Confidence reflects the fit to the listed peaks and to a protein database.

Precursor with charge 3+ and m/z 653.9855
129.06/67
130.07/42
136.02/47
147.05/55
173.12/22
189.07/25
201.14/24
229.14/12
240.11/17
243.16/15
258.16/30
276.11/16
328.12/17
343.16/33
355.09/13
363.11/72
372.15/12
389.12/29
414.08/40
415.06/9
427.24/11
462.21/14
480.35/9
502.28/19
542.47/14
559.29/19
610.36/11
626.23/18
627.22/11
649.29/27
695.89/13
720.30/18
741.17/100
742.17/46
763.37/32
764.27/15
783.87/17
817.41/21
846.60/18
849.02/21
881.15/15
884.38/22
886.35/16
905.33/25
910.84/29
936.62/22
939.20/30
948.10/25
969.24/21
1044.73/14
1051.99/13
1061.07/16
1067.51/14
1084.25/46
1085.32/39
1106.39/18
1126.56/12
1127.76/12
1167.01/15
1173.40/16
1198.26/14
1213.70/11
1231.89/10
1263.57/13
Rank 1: RADAPDDLDDLNFLNQK
ID confidence: very high, 99%
Molecular formula: C83H130N24O31 | Monoisotopic mass: 1958.9334 Da | Precursor error: +0.7 ppm | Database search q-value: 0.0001 | Protein match: Eukaryotic translation initiation factor 2 subunit 2 (eif2s2.L, Q6Q4H9) | Position in protein: 65-81 | Protein's organism: Xenopus laevis | Measured neutral mass: 1958.935 Da
Fragment ions: 129.06 is a1 or y1-18; 147.05 is y1; 343.16 is b3; 372.15 is y3-17; 389.12 is y3; 414.08 is b4; 415.06 is b4 isotope; 502.28 is y4; 610.36 is y10^2; 626.23 is b6; 649.29 is y5; 741.17 is b7; 742.17 is b7 isotope; 763.37 is y6; 764.27 is y6 isotope; 969.24 is b9; 1084.25 is b10; 1085.32 is b10 isotope; 1106.39 is y9

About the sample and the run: Sample source (organism): Xenopus laevis. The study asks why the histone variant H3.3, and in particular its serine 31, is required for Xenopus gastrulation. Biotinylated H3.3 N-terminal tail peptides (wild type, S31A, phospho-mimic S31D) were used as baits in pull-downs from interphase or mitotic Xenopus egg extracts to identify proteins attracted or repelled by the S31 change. The sample: material: egg extract; extract: biotinylated H3.3 N-terminal tail peptide pull-down, streptavidin beads. Proteolysis was carried out with trypsin. Mass spectrometer: Orbitrap Fusion. Fragmentation method: HCD. The fragment scans are low resolution (about ±0.5 m/z).